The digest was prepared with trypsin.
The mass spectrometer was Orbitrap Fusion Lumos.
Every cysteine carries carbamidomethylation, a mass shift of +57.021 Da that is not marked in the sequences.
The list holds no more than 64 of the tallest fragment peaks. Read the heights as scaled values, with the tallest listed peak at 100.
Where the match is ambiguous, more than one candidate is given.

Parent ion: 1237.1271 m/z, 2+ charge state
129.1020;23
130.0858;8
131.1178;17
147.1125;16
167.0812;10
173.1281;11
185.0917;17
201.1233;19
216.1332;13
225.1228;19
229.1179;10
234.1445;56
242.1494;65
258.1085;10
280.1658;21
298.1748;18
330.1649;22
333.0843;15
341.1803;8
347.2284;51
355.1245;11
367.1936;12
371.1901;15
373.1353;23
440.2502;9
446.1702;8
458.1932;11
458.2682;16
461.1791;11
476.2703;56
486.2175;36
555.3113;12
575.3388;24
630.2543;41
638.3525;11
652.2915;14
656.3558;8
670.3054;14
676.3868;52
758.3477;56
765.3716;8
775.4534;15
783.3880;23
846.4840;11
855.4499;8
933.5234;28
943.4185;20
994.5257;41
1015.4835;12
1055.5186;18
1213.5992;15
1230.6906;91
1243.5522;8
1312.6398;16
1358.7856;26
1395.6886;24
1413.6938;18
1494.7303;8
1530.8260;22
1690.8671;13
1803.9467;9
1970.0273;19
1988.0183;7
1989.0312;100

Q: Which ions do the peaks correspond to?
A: y1-H2O (129.10), y1-NH3 (130.09), y1 (147.11), PS-H2O internal (167.08), SL-CO internal (173.13), PS internal (185.09), SL internal (201.12), y2-H2O (216.13), b2-NH3 (225.12), VE internal (229.12), y2 (234.14), b2 (242.15), QE internal (258.11), PSL-H2O internal (280.17), PSL internal (298.17), TVE internal (330.16), CGD internal (333.08), DKP internal (341.18), y3 (347.23), QED-H2O internal (355.12), b3 (371.19), QED internal (373.14), LCGD internal (446.17), CGDK internal (461.18), y4 (476.27), b4 (486.22), PSISAV internal (555.31), y5 (575.34), PSLCGD internal (630.25), b6-H2O (652.29), b6 (670.31), y6 (676.39), b7-H2O (765.37), y7 (775.45), b7 (783.39), y8 (846.48), y9 (933.52), b8 (943.42), y19 2+ (994.53), y12 (1230.69), b11 (1243.55), y13 (1358.79), y15 (1530.83), y16 (1690.87), y17 (1803.95), y19-H2O (1970.03), y19 (1988.02)

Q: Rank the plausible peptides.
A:
1. IQEDPSLCGDKPSISAVTVELSK [99%]

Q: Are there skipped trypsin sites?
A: Missed cleavages: none.

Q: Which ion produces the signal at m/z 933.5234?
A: m/z 933.5234 corresponds to y9, i.e. the last 9 residues (SAVTVELSK), charge 1+.